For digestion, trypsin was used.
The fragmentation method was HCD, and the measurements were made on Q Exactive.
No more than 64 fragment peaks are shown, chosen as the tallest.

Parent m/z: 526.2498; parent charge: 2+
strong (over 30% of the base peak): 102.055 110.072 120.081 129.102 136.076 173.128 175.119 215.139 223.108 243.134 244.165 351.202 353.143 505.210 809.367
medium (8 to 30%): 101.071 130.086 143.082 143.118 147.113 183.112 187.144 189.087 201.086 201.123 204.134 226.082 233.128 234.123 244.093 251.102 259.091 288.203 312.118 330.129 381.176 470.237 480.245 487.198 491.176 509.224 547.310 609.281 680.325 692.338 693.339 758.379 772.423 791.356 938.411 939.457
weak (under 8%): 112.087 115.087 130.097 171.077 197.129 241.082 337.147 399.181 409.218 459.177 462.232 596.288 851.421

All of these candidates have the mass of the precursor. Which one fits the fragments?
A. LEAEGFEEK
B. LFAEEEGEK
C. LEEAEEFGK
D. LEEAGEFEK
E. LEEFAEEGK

Answer: C

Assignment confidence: almost certain, 99%
Annotation:
immonium E: 102.055
immonium F: 120.081
y1-H2O: 129.102
y1-NH3: 130.086
y1: 147.113
y2: 204.134
a2: 215.139
b2: 243.134
int EEA-H2O: 312.118
int EEA: 330.129
y3: 351.202
y4-H2O: 462.232
y4: 480.245
y5: 609.281
y6: 680.325
y7-H2O: 791.356
y7: 809.367
y8: 938.411